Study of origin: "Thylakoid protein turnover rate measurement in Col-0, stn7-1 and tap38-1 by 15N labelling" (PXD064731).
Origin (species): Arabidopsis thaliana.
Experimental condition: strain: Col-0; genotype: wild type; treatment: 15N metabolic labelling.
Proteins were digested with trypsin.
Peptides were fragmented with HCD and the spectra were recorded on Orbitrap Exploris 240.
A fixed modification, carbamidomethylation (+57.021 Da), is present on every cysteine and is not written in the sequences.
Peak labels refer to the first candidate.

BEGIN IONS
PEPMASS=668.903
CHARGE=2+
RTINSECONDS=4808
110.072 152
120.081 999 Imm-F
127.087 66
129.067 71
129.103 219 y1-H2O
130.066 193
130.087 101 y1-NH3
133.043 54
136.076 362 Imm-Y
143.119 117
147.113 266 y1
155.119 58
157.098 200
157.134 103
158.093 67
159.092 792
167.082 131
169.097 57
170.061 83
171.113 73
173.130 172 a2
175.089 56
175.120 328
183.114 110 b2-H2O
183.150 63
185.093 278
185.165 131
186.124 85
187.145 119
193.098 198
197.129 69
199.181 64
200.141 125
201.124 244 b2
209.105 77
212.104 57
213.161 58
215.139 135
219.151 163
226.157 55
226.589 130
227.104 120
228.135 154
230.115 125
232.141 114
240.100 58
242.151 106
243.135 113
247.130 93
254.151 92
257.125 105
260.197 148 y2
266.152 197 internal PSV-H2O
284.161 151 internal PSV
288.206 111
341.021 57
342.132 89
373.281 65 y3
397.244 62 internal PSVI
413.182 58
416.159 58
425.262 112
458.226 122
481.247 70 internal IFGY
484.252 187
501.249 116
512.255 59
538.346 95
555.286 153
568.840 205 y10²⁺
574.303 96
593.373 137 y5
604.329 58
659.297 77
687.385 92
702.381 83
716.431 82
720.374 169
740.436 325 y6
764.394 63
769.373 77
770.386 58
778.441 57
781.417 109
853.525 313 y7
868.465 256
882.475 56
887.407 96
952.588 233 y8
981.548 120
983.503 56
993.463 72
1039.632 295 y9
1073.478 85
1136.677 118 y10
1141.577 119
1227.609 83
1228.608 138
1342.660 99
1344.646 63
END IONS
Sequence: LSPSVIFGYLLK
Probability: 0.99
Modified residues: none | Molecular formula: C66H105N13O16 | Backbone bonds with an ion: 9 of 11 | Protein match: Photosystem II CP43 reaction center protein (psbC, P56778) | Position in protein: 204-215 | Protein's organism: Arabidopsis thaliana | Specificity: one end was not made by the enzyme | Order not shown by the fragments: L1-S2, G8-Y9